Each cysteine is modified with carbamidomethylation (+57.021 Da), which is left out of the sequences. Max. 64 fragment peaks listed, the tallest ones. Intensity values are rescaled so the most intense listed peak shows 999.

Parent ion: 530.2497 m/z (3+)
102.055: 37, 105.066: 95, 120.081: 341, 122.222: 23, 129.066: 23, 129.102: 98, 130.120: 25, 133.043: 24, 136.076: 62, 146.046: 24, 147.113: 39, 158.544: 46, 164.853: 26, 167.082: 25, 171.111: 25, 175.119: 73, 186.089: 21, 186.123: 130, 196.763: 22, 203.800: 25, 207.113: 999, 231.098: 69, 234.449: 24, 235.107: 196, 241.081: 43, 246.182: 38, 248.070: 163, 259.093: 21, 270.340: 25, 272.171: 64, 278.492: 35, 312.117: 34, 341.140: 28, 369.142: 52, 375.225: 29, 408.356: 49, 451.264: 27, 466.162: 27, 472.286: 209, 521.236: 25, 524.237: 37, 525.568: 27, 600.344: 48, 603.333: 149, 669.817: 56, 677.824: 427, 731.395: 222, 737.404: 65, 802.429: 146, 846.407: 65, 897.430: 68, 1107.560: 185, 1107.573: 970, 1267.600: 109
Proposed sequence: SFSCPLCHQPLSR
ID confidence: very strong, 99%
Not ruled out: none
Molecular formula: C67H105N21O20S2
Calculated mass: 1587.7286 Da
Mass error: -0.8 ppm
Intensity explained: 62%
Cleavages seen: 8 of 12
Source protein: 23S rRNA (guanine(745)-N(1))-methyltransferase (rlmA, P36999)
Residues: 2-14
Observed mass: 1587.727 Da
Assigned peaks:
102.055: 37 (n/a), 105.066: 95 (n/a), 120.081: 341 (imm(F)), 122.222: 23 (n/a), 129.066: 23 (n/a), 129.102: 98 (n/a), 130.120: 25 (n/a), 133.043: 24 (imm(C(cam))), 136.076: 62 (n/a), 146.046: 24 (n/a), 147.113: 39 (n/a), 158.544: 46 (n/a), 164.853: 26 (n/a), 167.082: 25 (n/a), 171.111: 25 (n/a), 175.119: 73 (y1), 186.089: 21 (n/a), 186.123: 130 (n/a), 196.763: 22 (n/a), 203.800: 25 (n/a), 207.113: 999 (a2), 231.098: 69 (n/a), 234.449: 24 (n/a), 235.107: 196 (b2), 241.081: 43 (n/a), 246.182: 38 (n/a), 248.070: 163 (int SC), 259.093: 21 (n/a), 270.340: 25 (n/a), 272.171: 64 (n/a), 278.492: 35 (n/a), 312.117: 34 (n/a), 341.140: 28 (n/a), 369.142: 52 (n/a), 375.225: 29 (n/a), 408.356: 49 (n/a), 451.264: 27 (n/a), 466.162: 27 (n/a), 472.286: 209 (y4), 521.236: 25 (n/a), 524.237: 37 (n/a), 525.568: 27 (n/a), 600.344: 48 (y5), 603.333: 149 (n/a), 669.817: 56 (n/a), 677.824: 427 (y11²⁺), 731.395: 222 (n/a), 737.404: 65 (y6), 802.429: 146 (n/a), 846.407: 65 (n/a), 897.430: 68 (y7), 1107.560: 185 (n/a), 1107.573: 970 (y9), 1267.600: 109 (y10)

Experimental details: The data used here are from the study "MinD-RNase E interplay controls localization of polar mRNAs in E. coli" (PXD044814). Sample origin: Escherichia coli. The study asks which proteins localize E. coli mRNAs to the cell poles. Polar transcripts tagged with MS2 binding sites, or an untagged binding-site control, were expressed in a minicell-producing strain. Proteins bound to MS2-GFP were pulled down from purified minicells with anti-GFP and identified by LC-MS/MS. Sample conditions: strain: chi1488 (minicell-producing); material: minicells (cell poles); extract: anti-GFP pull-down of MS2-GFP-bound RNA, on-bead tryptic digest. The proteins were cleaved with trypsin. MS instrument: Q Exactive Plus. The software merged each recognised isotope cluster into one peak at charge 1.